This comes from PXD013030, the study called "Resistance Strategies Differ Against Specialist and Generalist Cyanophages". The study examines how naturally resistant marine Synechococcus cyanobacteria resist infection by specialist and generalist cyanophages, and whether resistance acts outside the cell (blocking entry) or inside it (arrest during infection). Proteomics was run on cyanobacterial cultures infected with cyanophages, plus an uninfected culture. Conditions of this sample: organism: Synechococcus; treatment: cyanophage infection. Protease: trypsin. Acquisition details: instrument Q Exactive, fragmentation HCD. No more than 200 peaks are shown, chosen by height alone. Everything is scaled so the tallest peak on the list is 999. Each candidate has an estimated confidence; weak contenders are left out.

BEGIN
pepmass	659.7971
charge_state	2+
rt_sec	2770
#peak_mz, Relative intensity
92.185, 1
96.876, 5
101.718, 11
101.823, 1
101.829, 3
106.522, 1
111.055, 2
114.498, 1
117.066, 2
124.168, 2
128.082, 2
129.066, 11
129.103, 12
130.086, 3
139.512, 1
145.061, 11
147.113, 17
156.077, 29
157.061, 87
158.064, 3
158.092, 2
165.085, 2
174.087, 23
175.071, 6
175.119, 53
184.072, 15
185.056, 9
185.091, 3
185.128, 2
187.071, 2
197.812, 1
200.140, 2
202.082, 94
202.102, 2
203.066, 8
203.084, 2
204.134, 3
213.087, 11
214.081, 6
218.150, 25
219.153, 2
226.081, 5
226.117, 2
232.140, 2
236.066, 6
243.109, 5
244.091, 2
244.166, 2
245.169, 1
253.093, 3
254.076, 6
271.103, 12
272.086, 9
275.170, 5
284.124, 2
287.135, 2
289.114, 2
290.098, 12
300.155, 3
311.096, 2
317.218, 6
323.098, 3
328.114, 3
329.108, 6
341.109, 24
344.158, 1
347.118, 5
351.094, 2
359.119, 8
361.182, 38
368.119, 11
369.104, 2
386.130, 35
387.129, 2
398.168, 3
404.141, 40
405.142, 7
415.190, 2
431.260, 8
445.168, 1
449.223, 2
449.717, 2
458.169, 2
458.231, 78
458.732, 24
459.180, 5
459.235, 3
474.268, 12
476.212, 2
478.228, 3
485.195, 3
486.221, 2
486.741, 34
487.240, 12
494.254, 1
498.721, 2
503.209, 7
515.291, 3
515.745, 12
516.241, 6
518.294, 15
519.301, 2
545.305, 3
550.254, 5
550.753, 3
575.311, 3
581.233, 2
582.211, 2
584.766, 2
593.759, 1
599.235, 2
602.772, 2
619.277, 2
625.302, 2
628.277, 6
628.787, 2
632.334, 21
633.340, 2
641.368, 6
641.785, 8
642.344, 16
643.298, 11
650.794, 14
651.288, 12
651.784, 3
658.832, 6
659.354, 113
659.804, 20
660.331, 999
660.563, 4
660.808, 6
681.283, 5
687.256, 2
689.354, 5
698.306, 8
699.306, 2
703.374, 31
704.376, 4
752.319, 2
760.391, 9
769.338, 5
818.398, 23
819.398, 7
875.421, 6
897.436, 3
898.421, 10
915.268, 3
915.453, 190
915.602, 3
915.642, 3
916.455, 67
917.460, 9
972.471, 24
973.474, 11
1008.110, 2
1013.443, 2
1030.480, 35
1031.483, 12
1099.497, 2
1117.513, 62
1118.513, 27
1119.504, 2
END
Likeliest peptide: [+57.0215]-GSSDPDANSNVAK
Posterior probability: 70%
Next best: none close
Observed mass: 1317.580 Da
Fragment matches:
129.103 → y1-H2O
130.086 → y1-NH3
147.113 → y1
157.061 → internal-SS-H2O
158.064 → internal-SS-H2O 13C
174.087 → a2
175.071 → internal-SS
184.072 → b2-H2O
185.056 → internal-SD-H2O
185.091 → internal-DP-CO
187.071 → internal-DA
200.140 → y2-H2O
202.082 → b2
203.066 → internal-SD
203.084 → b2 13C
213.087 → internal-DP
218.150 → y2
219.153 → y2 13C
271.103 → b3-H2O
272.086 → internal-SSD-H2O
284.124 → internal-PDA
289.114 → b3
290.098 → internal-SSD
317.218 → y3
328.114 → internal-DPD
386.130 → b4-H2O
398.168 → internal-PDAN
404.141 → b4
405.142 → b4 13C
415.190 → internal-NSNV
431.260 → y4
449.223 → y9-H2O++
449.717 → y9-NH3++
458.231 → y9++
458.732 → y9++ 13C
459.235 → y9++ 13C2
485.195 → internal-PDANS
515.745 → y10++
518.294 → y5
519.301 → y5 13C
550.254 → y11-H2O++
550.753 → y11-H2O++ 13C
602.772 → y12++
632.334 → y6
633.340 → y6 13C
650.794 → prec-H2O++
687.256 → b7
703.374 → y7
704.376 → y7 13C
818.398 → y8
819.398 → y8 13C
897.436 → y9-H2O
898.421 → y9-NH3
915.453 → y9
916.455 → y9 13C
917.460 → y9 13C2
1030.480 → y10
1031.483 → y10 13C
1099.497 → y11-H2O
1117.513 → y11
1118.513 → y11 13C